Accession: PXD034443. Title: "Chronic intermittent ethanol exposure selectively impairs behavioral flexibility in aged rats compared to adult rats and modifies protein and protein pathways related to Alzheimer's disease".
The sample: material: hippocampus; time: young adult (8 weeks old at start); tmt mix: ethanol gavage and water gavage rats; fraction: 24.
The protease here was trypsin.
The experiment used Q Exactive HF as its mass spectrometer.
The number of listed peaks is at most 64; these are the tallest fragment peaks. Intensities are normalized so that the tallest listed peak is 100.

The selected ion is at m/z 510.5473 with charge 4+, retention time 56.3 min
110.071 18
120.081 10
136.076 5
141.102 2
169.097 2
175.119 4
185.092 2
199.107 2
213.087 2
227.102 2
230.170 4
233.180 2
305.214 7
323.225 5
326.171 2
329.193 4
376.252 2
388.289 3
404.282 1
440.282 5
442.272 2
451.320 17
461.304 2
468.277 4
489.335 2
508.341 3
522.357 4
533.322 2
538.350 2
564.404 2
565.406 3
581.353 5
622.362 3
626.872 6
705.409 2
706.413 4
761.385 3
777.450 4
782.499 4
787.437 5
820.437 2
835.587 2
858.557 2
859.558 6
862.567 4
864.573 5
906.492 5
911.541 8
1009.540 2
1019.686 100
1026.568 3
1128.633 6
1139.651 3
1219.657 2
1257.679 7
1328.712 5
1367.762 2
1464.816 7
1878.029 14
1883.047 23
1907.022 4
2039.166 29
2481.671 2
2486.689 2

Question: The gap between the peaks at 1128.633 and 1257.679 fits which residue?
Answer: With a residue mass of 129.043, glutamate (E) matches the gap of 129.046.

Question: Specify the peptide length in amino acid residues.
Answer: 15 amino acid residues.

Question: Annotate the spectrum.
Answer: 175.119 y1, 329.193 y3, 782.499 y7, 911.541 y8, 1026.568 y9, 1139.651 y10, 626.872 y11(2+), 1367.762 y12, 1464.816 y13, 787.437 b4, 1128.633 b7, 1257.679 b8, 1328.712 b9, 622.362 b14(3+), 581.353 y5-NH3, 1009.540 y9-NH3, 2039.166 p, 305.214 whole tag

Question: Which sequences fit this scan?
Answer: [TMTpro]-NRPDLIDEALLRPGR
Confidence: very high

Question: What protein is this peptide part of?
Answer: Vesicle-fusing ATPase (Nsf, Q9QUL6), residues 374 to 388 (other genes whose proteins hold it: 1).

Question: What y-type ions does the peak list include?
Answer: y1, y3, y7, y8, y9, y10, y11, y12 and y13.